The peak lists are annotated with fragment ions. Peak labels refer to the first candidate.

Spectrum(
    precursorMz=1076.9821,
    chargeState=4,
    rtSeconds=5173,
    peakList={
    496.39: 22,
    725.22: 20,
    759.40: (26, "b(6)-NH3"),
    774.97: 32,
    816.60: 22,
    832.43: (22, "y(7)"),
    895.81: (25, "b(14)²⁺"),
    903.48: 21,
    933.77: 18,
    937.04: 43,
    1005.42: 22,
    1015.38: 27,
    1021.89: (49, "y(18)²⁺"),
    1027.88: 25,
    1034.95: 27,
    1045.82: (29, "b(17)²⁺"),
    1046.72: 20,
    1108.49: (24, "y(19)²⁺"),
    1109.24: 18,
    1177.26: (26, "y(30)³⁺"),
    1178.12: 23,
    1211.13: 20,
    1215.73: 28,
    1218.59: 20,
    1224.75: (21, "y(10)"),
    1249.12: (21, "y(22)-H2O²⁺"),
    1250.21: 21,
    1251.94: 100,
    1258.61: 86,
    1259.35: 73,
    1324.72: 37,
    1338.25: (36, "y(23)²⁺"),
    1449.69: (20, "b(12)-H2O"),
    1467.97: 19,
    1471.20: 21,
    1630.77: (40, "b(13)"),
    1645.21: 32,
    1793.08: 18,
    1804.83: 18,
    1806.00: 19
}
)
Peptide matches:
1. DNC(cam)C(cam)ILDERFGSYC(cam)PTTC(pam)GIADFLSNYQTSVDKDLR (very low)
Neutral mass: 4303.899 Da

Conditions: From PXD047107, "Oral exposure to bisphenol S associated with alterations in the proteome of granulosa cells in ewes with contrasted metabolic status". The sample was obtained from Ovis aries. Experimental condition: strain: Ile-de-France; material: granulosa cells from preovulatory follicles; fraction: gel band 2. The enzyme used for digestion was trypsin. The instrument in this experiment was LTQ Orbitrap Velos. Fragment tolerance: 0.5 m/z.